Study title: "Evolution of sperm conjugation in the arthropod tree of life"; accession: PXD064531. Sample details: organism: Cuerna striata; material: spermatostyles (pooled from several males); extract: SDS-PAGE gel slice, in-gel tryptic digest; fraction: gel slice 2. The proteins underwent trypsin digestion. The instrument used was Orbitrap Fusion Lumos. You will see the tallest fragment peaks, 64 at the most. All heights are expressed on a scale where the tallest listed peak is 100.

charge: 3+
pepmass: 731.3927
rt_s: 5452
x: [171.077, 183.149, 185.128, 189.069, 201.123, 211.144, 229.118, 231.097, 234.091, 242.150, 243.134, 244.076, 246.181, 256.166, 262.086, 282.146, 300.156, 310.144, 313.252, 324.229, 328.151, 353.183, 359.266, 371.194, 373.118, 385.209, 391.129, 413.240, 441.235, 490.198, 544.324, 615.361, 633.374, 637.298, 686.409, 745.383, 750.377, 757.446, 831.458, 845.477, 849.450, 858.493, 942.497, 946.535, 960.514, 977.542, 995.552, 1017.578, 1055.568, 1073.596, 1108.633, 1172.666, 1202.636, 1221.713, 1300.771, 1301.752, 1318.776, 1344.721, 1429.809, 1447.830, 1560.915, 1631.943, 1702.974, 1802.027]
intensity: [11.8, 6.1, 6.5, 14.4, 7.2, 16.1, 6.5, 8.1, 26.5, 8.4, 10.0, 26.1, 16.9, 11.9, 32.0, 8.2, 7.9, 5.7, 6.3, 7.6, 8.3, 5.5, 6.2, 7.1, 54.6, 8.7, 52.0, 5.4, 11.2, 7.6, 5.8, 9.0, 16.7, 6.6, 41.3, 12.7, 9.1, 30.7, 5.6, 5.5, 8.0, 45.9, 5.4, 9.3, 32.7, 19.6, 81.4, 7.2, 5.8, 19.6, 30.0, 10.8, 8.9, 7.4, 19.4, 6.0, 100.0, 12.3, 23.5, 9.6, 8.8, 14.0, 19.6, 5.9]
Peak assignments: y(2) +VK = 246.181; y(3) +I = 359.266; y(6) +PTE = 686.409; y(7) +A = 757.446; y(8) +T = 858.493; y(9) +H = 995.552; y(10) +L = 1108.633; y(11) +L = 1221.713; y(12) +P = 1318.776; y(13) +E = 1447.830; y(14) +L = 1560.915; y(15) +A = 1631.943; y(16) +A = 1702.974; y(17) +V = 1802.027; b(2) +C[Carbamidomethyl]T = 262.086; b(3) +E = 391.129; b(4) +V = 490.198; y(9)-H2O = 977.542; y(12)-H2O = 1300.771; y(12)-NH3 = 1301.752; y(13)-H2O = 1429.809; b(2)-H2O = 244.076; b(3)-H2O = 373.118; a(2) = 234.091; int(PL-CO) = 183.149; int(AL) = 185.128; int(EV-CO) = 201.123; int(PL) = 211.144; int(EV) = 229.118; int(TE) = 231.097; int(VAA) = 242.150; int(LE) = 243.134; int(AAL) = 256.166; int(EVA-H2O) = 282.146; int(EVA) = 300.156; int(PLL) = 324.229; int(PTE) = 328.151; int(EVAA) = 371.194; int(AALE) = 385.209; int(PTEI) = 441.235; int(PLLHTA) = 633.374
Rank 1: C[Carbamidomethyl]TEVAALEPLLHTAPTEIVK
Certainty: very high, 99%
Alternative assignments: none
Mods: carbamidomethylation on C1
Monoisotopic mass: 2191.1559 Da
Precursor error: +0.2 ppm
Source protein: Sperm-associated antigen 6 (g.19714, A0A1B6F7E2)
Position in protein: 411-430
Order not shown by the fragments: C1-T2, P15-E17, V19-K20